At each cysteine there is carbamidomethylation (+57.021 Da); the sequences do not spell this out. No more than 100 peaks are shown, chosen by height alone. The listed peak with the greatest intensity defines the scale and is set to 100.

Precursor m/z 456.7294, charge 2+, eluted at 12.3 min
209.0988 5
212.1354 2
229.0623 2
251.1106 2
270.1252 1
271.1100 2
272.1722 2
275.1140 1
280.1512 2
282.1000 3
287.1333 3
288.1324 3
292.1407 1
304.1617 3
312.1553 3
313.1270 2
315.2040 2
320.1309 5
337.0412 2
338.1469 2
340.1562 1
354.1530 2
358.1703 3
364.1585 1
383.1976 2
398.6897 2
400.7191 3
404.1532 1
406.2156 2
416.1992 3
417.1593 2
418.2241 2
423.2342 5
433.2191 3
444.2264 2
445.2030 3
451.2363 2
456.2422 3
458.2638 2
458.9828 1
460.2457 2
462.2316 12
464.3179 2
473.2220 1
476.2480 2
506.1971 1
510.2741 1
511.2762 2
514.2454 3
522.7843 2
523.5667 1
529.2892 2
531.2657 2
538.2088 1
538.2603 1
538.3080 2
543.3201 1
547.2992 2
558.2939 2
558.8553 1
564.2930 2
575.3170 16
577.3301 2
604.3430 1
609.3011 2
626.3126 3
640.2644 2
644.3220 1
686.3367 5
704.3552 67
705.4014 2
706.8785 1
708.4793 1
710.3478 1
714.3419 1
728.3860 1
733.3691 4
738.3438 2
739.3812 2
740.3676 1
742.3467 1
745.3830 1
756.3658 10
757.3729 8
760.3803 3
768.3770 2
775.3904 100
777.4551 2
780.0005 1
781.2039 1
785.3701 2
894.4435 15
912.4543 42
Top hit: HAEISAER - 0.99
Modified residues: none
Bond coverage: 7 of 7
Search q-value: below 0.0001
Protein match: Rhodanese-related sulfurtransferase (CCNA_03477, A0A0H3CBP3)
Location: 68-75
Measured neutral mass: 911.444 Da
Matched peaks: 775.3904 (y7); 704.3552 (y6); 912.4543 (precursor); 575.3170 (y5); 462.2316 (y4); 423.2342 (a4); 304.1617 (y2); 358.1703 (y3-NH3); 433.2191 (b4-H2O); 445.2030 (y4-NH3); 287.1333 (y2-NH3); 338.1469 (b3); 558.2939 (y5-NH3); 444.2264 (y4-H2O); 609.3011 (b6); 738.3438 (b7); 451.2363 (b4); 538.2603 (b5); 710.3478 (a7)

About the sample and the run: Species: Caulobacter vibrioides NA1000. The sample: strain: NA1000; material: whole cells. Proteins were cut into peptides with trypsin. Spectrometer: timsTOF Pro.